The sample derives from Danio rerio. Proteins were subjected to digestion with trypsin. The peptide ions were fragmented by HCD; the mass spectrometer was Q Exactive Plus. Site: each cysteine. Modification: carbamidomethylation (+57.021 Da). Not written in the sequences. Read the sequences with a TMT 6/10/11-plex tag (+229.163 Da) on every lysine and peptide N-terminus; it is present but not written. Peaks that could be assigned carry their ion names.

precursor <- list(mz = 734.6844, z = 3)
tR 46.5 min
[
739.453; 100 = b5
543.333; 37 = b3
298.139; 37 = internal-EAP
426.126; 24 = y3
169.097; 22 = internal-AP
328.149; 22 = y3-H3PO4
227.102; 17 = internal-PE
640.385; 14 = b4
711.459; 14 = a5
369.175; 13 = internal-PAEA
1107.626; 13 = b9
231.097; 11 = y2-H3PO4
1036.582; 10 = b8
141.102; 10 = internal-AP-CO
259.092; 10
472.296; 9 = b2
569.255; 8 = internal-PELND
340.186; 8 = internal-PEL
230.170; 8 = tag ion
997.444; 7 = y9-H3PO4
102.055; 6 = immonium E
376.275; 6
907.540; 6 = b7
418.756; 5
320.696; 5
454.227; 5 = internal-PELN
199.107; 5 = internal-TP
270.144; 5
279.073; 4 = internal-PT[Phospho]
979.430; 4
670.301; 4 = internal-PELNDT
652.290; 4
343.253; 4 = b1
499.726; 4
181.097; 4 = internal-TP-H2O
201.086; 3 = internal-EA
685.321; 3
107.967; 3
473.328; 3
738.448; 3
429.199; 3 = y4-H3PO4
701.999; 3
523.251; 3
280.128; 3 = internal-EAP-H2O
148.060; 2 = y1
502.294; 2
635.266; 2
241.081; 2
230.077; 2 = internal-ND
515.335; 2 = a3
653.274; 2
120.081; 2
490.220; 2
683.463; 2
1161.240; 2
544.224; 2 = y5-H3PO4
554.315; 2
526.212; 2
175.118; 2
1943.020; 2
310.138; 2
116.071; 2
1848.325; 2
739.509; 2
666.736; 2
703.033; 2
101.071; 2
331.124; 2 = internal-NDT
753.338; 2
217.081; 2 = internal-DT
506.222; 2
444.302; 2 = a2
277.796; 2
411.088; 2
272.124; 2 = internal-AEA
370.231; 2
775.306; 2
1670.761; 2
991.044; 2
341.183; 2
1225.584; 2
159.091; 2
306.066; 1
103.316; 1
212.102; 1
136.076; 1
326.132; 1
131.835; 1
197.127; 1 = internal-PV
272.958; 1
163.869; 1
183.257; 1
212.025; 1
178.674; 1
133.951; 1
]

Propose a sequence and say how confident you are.
LEAPVPAEAPELNDTPT[Phospho]E [95%]

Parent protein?
Uncharacterized protein (LOC141377595, A0AC58H8P6), residues 89 to 106.

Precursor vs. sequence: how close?
Error -1.4 ppm vs. calculated m/z 734.6854.

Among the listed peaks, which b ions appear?
b1, b2, b3, b4, b5, b7, b8 and b9.